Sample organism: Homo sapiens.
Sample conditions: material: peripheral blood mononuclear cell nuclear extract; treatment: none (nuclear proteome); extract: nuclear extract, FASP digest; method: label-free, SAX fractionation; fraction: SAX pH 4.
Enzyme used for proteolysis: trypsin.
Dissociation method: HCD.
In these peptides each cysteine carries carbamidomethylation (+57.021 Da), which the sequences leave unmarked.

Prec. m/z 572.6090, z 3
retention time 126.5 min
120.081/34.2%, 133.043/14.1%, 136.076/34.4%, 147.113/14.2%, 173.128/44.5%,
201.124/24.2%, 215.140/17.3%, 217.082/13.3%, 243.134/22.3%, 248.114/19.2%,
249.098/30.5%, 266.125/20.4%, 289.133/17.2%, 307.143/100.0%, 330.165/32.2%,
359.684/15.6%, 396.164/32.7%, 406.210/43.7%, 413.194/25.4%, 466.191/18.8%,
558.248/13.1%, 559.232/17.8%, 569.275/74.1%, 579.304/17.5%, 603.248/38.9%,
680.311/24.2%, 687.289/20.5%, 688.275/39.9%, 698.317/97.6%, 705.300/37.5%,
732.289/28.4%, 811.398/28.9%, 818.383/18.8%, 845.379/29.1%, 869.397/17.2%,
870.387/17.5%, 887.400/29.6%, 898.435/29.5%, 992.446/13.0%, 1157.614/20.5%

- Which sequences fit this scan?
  {"QHFYELSLEYVCK": "99%"}

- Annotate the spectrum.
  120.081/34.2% Imm-F, 133.043/14.1% Imm-C(cam), 136.076/34.4% Imm-Y, 147.113/14.2% y(1), 173.128/44.5% int(LS-CO),
201.124/24.2% int(LS), 215.140/17.3% int(EL-CO), 217.082/13.3% ?, 243.134/22.3% int(EL), 248.114/19.2% b(2)-H2O,
249.098/30.5% b(2)-NH3, 266.125/20.4% b(2), 289.133/17.2% y(2)-H2O, 307.143/100.0% y(2), 330.165/32.2% int(ELS),
359.684/15.6% ?, 396.164/32.7% b(3)-NH3, 406.210/43.7% y(3), 413.194/25.4% b(3), 466.191/18.8% ?,
558.248/13.1% b(4)-H2O, 559.232/17.8% b(4)-NH3, 569.275/74.1% y(4), 579.304/17.5% ?, 603.248/38.9% ?,
680.311/24.2% y(5)-H2O, 687.289/20.5% b(5)-H2O, 688.275/39.9% b(5)-NH3, 698.317/97.6% y(5), 705.300/37.5% b(5),
732.289/28.4% ?, 811.398/28.9% y(6), 818.383/18.8% b(6), 845.379/29.1% ?, 869.397/17.2% ?,
870.387/17.5% ?, 887.400/29.6% b(7)-H2O, 898.435/29.5% y(7), 992.446/13.0% ?, 1157.614/20.5% ?

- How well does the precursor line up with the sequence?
  The error is +1.6 ppm, given a calculated m/z of 572.6081.

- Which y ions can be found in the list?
  y1, y2, y3, y4, y5, y6 and y7.

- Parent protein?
  Rho GTPase-activating protein 10 (ARHGAP10, A1A4S6), residues 172 to 184.